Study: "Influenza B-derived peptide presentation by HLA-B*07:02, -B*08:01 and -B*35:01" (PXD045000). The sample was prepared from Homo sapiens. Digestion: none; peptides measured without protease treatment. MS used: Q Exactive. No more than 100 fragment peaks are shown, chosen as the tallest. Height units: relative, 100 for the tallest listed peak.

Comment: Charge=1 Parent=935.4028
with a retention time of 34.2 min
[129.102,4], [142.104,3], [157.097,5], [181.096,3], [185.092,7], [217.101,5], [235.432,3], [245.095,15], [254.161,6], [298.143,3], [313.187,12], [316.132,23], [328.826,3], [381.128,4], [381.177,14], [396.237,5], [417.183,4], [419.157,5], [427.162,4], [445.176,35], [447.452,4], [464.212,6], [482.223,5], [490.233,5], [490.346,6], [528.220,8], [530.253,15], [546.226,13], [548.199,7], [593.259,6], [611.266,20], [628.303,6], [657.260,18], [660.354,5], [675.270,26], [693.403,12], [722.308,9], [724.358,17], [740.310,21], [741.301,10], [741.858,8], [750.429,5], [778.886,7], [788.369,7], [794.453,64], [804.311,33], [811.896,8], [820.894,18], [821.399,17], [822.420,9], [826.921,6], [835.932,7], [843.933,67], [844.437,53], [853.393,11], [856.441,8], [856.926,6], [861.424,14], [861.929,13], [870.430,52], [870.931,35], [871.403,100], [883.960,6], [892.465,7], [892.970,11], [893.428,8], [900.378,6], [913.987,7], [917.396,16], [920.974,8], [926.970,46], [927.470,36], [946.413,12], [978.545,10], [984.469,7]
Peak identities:
b(2)-64	181.096
a(2)	217.101
b(2)	245.095
b(3)	316.132
b(4)-64	381.177
a(4)	417.183
b(4)-18	427.162
b(4)	445.176
b(5)-64	482.223
b(5)-18	528.220
b(5)	546.226
b(6)-64	611.266
b(6)-18	657.260
b(6)	675.270
b(7)-64	740.310
y(7)	788.369
b(7)	804.311
p-64	871.403
p-18	917.396
First choice: M[Oxidation]PAETEEL
Probability correct: 99%
Elemental formula: C38H62N8O17S; Error: +0.2 ppm; Explained intensity: 33%; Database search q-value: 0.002; Organism: Homo sapiens; Observed mass: 934.396 Da